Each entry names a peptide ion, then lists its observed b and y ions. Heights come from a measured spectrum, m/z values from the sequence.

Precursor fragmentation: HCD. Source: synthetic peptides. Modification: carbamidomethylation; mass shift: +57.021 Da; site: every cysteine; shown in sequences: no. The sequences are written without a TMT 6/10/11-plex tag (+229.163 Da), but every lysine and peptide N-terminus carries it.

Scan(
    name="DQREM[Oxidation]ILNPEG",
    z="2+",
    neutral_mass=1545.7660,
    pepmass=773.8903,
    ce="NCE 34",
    mass=[205.082, 302.135, 345.197, 416.178, 453.221, 473.256, 509.763, 566.305, 623.327, 629.357, 671.853, 736.374, 758.399, 1018.519, 1131.603, 1202.583, 1245.646],
    intensity=[8.0, 100.0, 57.0, 11.0, 11.0, 3.0, 10.0, 11.0, 38.0, 3.0, 5.0, 11.0, 4.0, 3.0, 4.0, 5.0, 7.0],
    annotation=["y2", "y3", "b1", "y4", "b5^2", "b2", "b6^2", "b7^2", "b8^2", "b3", "b9^2", "b10^2", "b4", "b6", "b7", "y10", "b8"]
)

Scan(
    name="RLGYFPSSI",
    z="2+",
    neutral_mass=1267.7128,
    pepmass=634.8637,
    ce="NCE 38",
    mass=[132.102, 219.134, 306.166, 360.224, 386.271, 403.219, 433.758, 482.284, 499.355, 525.800, 550.287, 556.377, 569.316, 719.440, 866.509, 1050.593, 1137.625],
    intensity=[33.0, 77.0, 21.0, 37.0, 21.0, 91.0, 96.0, 100.0, 4.0, 99.0, 14.0, 12.0, 67.0, 47.0, 77.0, 11.0, 6.0],
    annotation=["y1", "y2", "y3", "b4^2", "b1", "y4", "b5^2", "b6^2", "b2", "b7^2", "y5", "b3", "b8^2", "b4", "b5", "b7", "b8"]
)

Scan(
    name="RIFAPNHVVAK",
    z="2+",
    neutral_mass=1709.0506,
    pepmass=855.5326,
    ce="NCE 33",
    mass=[376.276, 386.271, 447.313, 533.311, 546.381, 632.380, 645.450, 646.424, 667.898, 717.461, 782.509, 993.604, 1065.615, 1164.684, 1324.794, 1334.789],
    intensity=[100.0, 49.0, 93.0, 29.0, 76.0, 22.0, 17.0, 17.0, 18.0, 32.0, 19.0, 67.0, 32.0, 25.0, 16.0, 22.0],
    annotation=["y1", "b1", "y2", "b7^2", "y3", "b9^2", "y4", "b3", "b10^2", "b4", "y5", "y7", "b7", "b8", "y10", "b10"]
)

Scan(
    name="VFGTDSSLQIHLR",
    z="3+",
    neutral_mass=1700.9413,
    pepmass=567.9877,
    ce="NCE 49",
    mass=[175.119, 213.135, 288.203, 329.239, 425.262, 476.307, 533.328, 538.346, 634.376, 666.405, 749.403, 779.489, 836.435, 866.521, 923.467, 953.553],
    intensity=[74.0, 14.0, 35.0, 100.0, 39.0, 45.0, 46.0, 30.0, 19.0, 25.0, 48.0, 6.0, 12.0, 5.0, 9.0, 1.0],
    annotation=["y1", "y3^2", "y2", "b1", "y3", "b2", "b3", "y4", "b4", "y5", "b5", "y6", "b6", "y7", "b7", "y8"]
)